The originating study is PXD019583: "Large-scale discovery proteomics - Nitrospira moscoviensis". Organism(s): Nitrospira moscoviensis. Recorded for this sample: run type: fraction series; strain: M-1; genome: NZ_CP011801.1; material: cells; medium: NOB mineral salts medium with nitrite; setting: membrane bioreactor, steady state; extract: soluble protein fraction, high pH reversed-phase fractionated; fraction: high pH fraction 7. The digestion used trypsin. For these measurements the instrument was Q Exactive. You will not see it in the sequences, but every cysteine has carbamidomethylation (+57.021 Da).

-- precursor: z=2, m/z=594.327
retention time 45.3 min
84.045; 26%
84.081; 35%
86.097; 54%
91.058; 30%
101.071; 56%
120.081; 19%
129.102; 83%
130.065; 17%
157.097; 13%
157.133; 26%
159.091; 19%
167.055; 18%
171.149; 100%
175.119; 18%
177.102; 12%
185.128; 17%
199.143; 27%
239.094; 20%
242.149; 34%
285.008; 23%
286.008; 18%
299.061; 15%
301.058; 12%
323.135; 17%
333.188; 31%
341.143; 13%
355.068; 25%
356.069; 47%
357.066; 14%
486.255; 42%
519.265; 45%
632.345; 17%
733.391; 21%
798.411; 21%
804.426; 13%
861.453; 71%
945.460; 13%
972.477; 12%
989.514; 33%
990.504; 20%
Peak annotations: 175.12 y1 +R, 333.19 y3 +GT, 519.27 y4 +W, 632.35 y5 +L, 733.39 y6 +T, 804.43 y7 +A, 861.45 y8 +G, 989.51 y9 +Q, 199.14 b2 +VV, 972.48 y9-NH3, 486.26 y9-H2O 2+, 171.15 a2, 84.05 immonium Q-NH3, 86.10 immonium L/I, 101.07 immonium Q, 159.09 immonium W
Best match: VVQGATLWGTR (0.99)
PTMs: none | Elemental formula: C53H86N16O15 | Calculated mass: 1186.6459 Da | Bonds covered: 8 of 10 | Source protein: 2-methylcitrate dehydratase (prpD, A0A0K2G6A2) | Position in protein: 58-68 | Protein's organism: Nitrospira moscoviensis | Neutral mass: 1186.639 Da